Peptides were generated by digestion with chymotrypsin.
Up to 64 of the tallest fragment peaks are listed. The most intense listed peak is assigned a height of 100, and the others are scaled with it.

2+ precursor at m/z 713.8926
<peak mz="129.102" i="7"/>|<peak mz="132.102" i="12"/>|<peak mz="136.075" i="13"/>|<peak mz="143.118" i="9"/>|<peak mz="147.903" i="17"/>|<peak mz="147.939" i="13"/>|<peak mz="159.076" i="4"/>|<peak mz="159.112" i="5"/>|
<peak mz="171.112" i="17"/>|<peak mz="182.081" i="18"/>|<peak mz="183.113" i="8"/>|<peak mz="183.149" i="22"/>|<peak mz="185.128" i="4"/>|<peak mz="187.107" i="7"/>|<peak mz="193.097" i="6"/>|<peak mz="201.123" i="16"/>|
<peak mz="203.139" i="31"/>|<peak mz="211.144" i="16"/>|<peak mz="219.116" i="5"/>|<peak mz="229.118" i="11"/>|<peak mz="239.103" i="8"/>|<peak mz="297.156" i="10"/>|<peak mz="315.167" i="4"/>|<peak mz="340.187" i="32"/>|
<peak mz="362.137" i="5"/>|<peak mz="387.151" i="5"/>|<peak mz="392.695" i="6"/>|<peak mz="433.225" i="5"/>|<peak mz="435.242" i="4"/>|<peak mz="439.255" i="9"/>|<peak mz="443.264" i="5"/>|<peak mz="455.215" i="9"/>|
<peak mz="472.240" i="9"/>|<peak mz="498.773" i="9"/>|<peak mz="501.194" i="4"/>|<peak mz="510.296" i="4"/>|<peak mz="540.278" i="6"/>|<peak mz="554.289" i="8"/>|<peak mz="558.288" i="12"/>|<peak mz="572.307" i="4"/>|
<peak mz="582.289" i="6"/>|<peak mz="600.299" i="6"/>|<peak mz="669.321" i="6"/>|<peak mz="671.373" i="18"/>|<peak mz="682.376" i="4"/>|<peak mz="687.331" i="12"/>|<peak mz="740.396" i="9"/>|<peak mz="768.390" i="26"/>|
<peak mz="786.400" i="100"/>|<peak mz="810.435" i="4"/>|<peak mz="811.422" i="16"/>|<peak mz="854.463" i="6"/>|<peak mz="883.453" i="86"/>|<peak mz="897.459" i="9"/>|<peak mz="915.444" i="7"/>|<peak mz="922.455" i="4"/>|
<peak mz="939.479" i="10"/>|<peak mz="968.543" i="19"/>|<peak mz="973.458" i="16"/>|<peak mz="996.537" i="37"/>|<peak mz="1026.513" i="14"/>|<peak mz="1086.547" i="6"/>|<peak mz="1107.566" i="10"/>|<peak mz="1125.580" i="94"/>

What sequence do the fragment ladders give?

The neutral mass of the precursor (m/z 713.8926, 2+) is 1425.771 Da.

Take a proton (1.007) as the start and read the b series from the N-terminus:
b2 187.107: +186.100 = a gap, perhaps S + V
b3 315.167: +128.060 = Q
b4 443.264: +128.097 = K
b5 558.288: +115.024 = D
b6 671.373: +113.085 = L/I
b7 786.400: +115.027 = D
b8 883.453: +97.053 = P
b9 996.537: +113.084 = L/I
b10 1125.580: +129.043 = E
Interval from the last b ion to the full peptide (MH+ less H2O): 283.19 = residues not identified by this step

Together the steps give [186.100 Da]QKDLDPLE[283.19 Da], with each open stretch written as its mass. Mass does not tell L from I, so L stands for either.

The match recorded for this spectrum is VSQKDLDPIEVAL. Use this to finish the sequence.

186.100 Da is VS, whose residues add up to 186.100.
283.19 Da is VAL, whose residues add up to 283.190.
The peptide's calculated mass is 1425.772 Da.

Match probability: 99%
Fragment ions:
| m/z | ion |
|---|---|
| 132.102 | y1+ |
| 203.139 | y2+ |
| 187.107 | b2+ |
| 315.167 | b3+ |
| 443.264 | b4+ |
| 558.288 | b5+ |
| 671.373 | b6+ |
| 786.400 | b7+ |
| 883.453 | b8+ |
| 996.537 | b9+ |
| 498.773 | b9++ |
| 1125.580 | b10+ |
| 185.128 | y2-H2O+ |
| 297.156 | b3-H2O+ |
| 540.278 | b5-H2O+ |
| 768.390 | b7-H2O+ |
| 433.225 | b8-H2O++ |
| 1107.566 | b10-H2O+ |
| 554.289 | b10-H2O++ |
| 159.112 | a2+ |
| 968.543 | a9+ |
| 143.118 | internal-VA-CO |
| 171.112 | internal-VA |
| 183.149 | internal-PI-CO |
| 201.123 | internal-DL-CO |
| 211.144 | internal-PI |
| 229.118 | internal-DL |
| 340.187 | internal-PIE |
| 439.255 | internal-LDPI |
| 455.215 | internal-DPIE |
| 472.240 | internal-KDLD |
| 510.296 | internal-PIEVA |